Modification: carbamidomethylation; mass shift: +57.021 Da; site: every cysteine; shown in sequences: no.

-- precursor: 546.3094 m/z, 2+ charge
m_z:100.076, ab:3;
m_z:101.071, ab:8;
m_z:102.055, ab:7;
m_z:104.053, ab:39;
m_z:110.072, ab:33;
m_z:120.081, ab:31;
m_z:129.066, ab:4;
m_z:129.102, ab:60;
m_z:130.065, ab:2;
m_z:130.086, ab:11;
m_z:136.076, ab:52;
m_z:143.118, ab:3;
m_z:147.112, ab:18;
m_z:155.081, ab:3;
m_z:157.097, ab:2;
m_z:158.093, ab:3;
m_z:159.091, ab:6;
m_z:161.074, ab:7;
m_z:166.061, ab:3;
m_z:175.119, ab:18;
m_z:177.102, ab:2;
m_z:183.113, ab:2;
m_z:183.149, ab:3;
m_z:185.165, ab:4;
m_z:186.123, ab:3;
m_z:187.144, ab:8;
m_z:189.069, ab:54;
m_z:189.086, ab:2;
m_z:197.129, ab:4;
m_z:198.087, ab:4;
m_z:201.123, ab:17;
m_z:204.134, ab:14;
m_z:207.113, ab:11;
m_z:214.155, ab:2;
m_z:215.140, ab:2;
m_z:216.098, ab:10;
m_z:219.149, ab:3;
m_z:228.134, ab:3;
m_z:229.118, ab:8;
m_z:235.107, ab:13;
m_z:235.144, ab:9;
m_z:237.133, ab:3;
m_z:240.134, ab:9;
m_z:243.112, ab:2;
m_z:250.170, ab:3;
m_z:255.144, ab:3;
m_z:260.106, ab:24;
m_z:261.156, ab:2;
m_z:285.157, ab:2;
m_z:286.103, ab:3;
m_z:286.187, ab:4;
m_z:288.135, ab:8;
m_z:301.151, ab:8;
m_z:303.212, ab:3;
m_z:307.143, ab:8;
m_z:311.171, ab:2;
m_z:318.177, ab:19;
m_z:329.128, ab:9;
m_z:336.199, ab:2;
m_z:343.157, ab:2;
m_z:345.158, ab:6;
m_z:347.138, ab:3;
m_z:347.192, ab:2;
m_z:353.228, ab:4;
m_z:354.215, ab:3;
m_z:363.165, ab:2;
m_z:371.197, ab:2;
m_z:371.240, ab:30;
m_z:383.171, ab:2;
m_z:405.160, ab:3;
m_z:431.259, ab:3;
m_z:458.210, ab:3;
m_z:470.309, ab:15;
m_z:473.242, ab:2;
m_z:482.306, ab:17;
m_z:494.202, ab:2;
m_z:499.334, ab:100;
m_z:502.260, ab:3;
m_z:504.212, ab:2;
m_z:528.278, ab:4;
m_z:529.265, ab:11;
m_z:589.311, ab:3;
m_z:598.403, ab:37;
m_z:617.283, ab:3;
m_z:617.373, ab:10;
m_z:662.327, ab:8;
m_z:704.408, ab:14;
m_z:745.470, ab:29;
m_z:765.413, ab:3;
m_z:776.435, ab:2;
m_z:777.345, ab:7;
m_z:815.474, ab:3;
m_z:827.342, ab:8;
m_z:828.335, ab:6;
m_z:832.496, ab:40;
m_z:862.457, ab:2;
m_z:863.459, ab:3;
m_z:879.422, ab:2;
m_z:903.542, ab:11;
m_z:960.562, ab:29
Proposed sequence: MGASFVPVRK (prob. 90%)
Mods: none; Formula: C49H82N14O12S; Share of listed intensity explained: 56%; Bonds covered: 8 of 9; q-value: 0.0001; Organism: Neurospora crassa; Precursor neutral mass: 1090.604 Da; Order taken from the database: P7-V8
Annotated peaks:
ion	m/z
y4	499.334
y1-H2O	129.102
b2	189.069
y7	832.496
imm M	104.053
y5	598.403
imm F	120.081
y9	960.562
y6	745.470
b3	260.106
y1	147.112
y4-NH3	482.306
int SF	235.107
y8	903.542
y1-NH3	130.086
int SF-CO	207.113
int GAS	216.098
b4-H2O	329.128
int GA-CO	101.071
a2	161.074
int PVR	353.228
int GA	129.066
int VP	197.129
int GAS-H2O	198.087
y2-NH3	286.187
b4	347.138
y2	303.212
y7-NH3	815.474
b5	494.202
int GASF	363.165

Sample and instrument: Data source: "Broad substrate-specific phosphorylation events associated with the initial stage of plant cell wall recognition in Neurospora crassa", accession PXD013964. The sample under study is from Neurospora crassa. Recorded for this sample: strain: FGSC 2489; genotype: wild type; medium: Vogel's salts, pre-grown on 2% sucrose; treatment: glucomannodextrins; dose: 2 mM; time: 2 minute. Digest: trypsin. MS/MS acquired on Q Exactive.